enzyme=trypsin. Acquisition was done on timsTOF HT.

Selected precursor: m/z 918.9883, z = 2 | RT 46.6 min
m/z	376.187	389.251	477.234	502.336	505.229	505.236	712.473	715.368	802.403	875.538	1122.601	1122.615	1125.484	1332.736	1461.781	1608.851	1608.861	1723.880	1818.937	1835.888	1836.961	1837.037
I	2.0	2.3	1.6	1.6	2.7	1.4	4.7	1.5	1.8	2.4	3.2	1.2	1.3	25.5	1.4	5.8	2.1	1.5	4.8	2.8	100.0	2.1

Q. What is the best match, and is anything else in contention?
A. LDFEPLSC(cam)YPIINKK (prob. 0.99)

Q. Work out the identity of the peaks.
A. [(1836.961, "p"), (1332.736, "y11"), (1608.851, "y13"), (712.473, "y6"), (1122.601, "y9"), (505.229, "b4"), (875.538, "y7"), (389.251, "y3"), (376.187, "b3"), (802.403, "b7"), (477.234, "a4"), (502.336, "y4"), (1723.880, "y14"), (715.368, "b6"), (1461.781, "y12")]

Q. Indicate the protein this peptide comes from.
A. Immunity MXAN-0049 protein domain-containing protein (D1632_00150, A0A3M7LGF3), residues 44 to 58.

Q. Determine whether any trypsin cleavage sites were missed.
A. Yes: after K14 (1 in all).

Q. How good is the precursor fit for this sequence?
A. Referenced to the computed m/z of 918.9819, the error is +7.0 ppm.

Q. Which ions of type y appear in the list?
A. y3, y4, y6, y7, y9, y11, y12, y13 and y14.